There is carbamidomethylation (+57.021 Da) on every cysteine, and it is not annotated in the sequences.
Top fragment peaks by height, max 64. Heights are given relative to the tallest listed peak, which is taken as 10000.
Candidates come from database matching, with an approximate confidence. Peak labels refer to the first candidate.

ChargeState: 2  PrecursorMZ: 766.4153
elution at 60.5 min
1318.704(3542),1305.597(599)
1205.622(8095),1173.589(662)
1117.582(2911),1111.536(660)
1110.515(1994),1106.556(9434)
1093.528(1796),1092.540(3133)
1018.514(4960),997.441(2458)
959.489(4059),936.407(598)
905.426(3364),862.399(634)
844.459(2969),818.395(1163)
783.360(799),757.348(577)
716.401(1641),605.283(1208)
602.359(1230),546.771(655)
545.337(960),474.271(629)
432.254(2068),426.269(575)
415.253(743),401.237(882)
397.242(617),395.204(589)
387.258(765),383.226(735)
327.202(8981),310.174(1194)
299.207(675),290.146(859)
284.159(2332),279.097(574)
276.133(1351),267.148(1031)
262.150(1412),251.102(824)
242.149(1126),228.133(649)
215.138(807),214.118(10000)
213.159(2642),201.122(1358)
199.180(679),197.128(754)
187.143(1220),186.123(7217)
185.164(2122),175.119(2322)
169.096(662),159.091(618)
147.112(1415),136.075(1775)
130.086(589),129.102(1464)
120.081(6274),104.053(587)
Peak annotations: 175.119: y1 | 262.150: y2 | 432.254: y4 | 545.337: y5 | 602.359: y6 | 716.401: y7 | 844.459: y8 | 959.489: y9 | 1106.556: y10 | 1205.622: y11 | 1318.704: y12 | 214.118: b2 | 327.202: b3 | 426.269: b4 | 310.174: b3-NH3 | 186.123: a2 | 299.207: a3 | 185.164: internal VI-CO | 201.122: internal IS | 213.159: internal VI | 228.133: internal GIG | 120.081: imm(F)
Interpretation: NVIVFDQNGIGISR
P(correct): 0.99
Other candidates: none found
Modified residues: none; Molecular formula: C67H110N20O21; Calculated monoisotopic mass: 1530.8154 Da; Matched intensity: 61%; Backbone bonds with an ion: 11 of 13; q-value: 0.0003; Protein match: Endothelin-converting enzyme homolog isoform X1 (LOC116305239, A0A6P8IYD3); Location: 267-280; Observed mass: 1530.816 Da

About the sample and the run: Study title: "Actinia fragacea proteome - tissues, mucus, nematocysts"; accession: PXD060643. The sample originates from Actinia fragacea. The sample: material: nematocysts; extract: SDT buffer protein extract, trypsin digest. The sample was digested using trypsin. What were the spectra measured on? Q Exactive HF.